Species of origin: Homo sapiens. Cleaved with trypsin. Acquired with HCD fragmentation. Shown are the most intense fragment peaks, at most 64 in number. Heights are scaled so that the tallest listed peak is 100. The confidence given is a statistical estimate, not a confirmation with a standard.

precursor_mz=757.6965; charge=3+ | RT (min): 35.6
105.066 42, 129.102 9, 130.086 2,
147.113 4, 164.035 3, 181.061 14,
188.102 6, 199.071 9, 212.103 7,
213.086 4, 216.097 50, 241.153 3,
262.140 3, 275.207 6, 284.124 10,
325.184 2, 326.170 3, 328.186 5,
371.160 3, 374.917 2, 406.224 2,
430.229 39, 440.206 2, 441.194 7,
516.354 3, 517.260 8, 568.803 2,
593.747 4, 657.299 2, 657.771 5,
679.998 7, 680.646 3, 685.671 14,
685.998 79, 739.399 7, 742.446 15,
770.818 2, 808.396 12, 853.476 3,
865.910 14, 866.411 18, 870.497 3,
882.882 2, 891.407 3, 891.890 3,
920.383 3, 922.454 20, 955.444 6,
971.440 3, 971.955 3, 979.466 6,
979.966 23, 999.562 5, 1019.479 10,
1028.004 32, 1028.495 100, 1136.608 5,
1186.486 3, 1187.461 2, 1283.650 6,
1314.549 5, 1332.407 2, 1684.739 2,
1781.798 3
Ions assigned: y1 +K (147.113), y2 +K (275.207), y4 +LQ (516.354), y6 +PE (742.446), y7 +Q (870.497), y9 +HE (1136.608), y9++ (568.803), y13++ (808.396), y14++ +D (865.910), y15++ +L (922.454), y16++ +N[+0.9840] (979.966), y17++ +P (1028.495), y17+++ (685.998), b2 +SQ (216.097), y1-H2O (129.102), y1-NH3 (130.086), y7-NH3 (853.476), y17-H2O++ (1019.479), b2-NH3 (199.071), a2 (188.102), PN[+0.9840] internal (213.086), PN[+0.9840]L internal (326.170), y14++ isotope (866.411)
Suggested sequence: SQPN[+0.9840]LDTC[+57.0215]AFHEQPELQKK - 98%
Modifications: deamidation on N4 and carbamidomethylation on C8
Molecular formula: C97H151N27O34S
Share of listed intensity explained: 58%
Backbone bonds with an ion: 11 of 18
Observed mass: 2270.068 Da